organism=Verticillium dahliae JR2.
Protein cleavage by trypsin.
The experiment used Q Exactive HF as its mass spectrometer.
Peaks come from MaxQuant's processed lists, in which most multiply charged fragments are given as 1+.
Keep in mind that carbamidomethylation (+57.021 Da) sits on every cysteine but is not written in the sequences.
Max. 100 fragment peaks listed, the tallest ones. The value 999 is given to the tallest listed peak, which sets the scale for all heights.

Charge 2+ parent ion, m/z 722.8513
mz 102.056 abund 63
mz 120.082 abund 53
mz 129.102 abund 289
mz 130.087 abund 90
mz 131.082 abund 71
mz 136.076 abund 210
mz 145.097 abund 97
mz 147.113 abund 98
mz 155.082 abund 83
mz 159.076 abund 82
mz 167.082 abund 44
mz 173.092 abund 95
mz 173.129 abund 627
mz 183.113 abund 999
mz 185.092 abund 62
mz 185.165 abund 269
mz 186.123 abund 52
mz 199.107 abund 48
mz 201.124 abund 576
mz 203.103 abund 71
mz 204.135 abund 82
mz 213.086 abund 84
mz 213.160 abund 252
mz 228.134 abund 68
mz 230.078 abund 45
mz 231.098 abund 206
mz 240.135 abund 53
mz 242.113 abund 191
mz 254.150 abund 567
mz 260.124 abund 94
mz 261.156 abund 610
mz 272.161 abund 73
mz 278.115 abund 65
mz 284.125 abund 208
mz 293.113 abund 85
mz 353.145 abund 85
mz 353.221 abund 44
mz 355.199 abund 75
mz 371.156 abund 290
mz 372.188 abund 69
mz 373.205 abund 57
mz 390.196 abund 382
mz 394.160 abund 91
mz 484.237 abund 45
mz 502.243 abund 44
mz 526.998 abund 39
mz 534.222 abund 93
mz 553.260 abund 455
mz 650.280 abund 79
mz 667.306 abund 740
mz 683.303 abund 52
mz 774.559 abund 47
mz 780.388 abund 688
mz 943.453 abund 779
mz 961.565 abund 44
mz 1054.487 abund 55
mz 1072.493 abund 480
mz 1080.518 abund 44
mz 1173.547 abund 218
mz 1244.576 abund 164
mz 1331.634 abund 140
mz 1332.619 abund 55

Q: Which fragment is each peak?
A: imm E = 102.056, y1-H2O = 129.102, y1-NH3 = 130.087, int(SA-CO) = 131.082, imm Y = 136.076, int(AT-CO) = 145.097, y1 = 147.113, int(AT-H2O) = 155.082, int(SA) = 159.076, int(AT) = 173.092, a2 = 173.129, b2-H2O = 183.113, y2-H2O = 186.123, b2 = 201.124, int(TE-CO) = 203.103, y2 = 204.135, int(TE-H2O) = 213.086, int(LN) = 228.134, int(TE) = 231.098, int(SAT-H2O) = 242.113, b3-H2O = 254.150, int(SAT) = 260.124, y3 = 261.156, b3 = 272.161, int(NY) = 278.115, int(EY) = 293.113, b4-H2O = 355.199, y4-H2O = 372.188, b4 = 373.205, y4 = 390.196, int(TEY) = 394.160, b5-H2O = 484.237, b5 = 502.243, y5 = 553.260, y6-NH3 = 650.280, y6 = 667.306, y7 = 780.388, y8 = 943.453, y9-H2O = 1054.487, y9 = 1072.493, y10 = 1173.547, y11 = 1244.576

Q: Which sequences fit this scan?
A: ISATEYLNYEGGK
Confidence in the match: high, 99%

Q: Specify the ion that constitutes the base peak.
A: The signal at m/z 183.113 is annotated b2-H2O: the first 2 residues (IS), charge 1+ after loss of water.